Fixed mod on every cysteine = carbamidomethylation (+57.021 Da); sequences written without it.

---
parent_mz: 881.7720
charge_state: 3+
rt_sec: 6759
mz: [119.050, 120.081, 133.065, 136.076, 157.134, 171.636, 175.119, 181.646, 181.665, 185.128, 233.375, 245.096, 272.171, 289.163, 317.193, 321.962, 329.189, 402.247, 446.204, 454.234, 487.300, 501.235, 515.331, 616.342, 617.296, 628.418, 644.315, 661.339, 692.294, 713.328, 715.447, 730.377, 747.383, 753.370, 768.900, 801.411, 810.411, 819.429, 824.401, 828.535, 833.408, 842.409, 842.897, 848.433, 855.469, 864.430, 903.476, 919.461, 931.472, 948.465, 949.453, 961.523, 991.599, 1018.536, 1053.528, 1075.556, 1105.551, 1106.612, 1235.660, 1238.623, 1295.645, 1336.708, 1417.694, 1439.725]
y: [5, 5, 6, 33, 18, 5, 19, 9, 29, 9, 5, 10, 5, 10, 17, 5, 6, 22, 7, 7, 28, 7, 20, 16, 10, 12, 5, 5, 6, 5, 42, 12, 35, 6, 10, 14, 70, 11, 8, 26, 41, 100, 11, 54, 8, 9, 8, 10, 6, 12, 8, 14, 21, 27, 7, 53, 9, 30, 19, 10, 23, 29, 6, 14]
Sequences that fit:
1) ALYDATLAELESAGYGGLTMEGIAAR - 99%
Modified residues: none; Molecular formula: C115H183N29O40S; Monoisotopic mass: 2642.2898 Da; Precursor mass error: +1.7 ppm; Share of listed intensity explained: 38%; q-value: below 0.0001; Protein match: Probable transcriptional regulatory protein (Rv1167c, O50423); Protein positions: 22-47; Taxon: Mycobacterium tuberculosis; Stretches of unproven order: A1-L2, Y3-A8, L10-A13, G22-I23
Annotation:
848.433: y8
1075.556: y11
747.383: y7
136.076: immonium Y
487.300: y5
1018.536: y10
1295.645: y13
175.119: y1
157.134: a2
317.193: y3
616.342: y6
961.523: y9
801.411: b8-H2O
948.465: b9
730.377: b7-H2O
819.429: b8
617.296: b6-H2O
1238.623: y12
185.128: b2

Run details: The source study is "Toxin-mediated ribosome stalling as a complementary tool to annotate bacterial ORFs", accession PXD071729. The sample was taken from Mycobacterium tuberculosis H37Rv. Proteins were digested with trypsin. Analysis was carried out on Orbitrap Eclipse.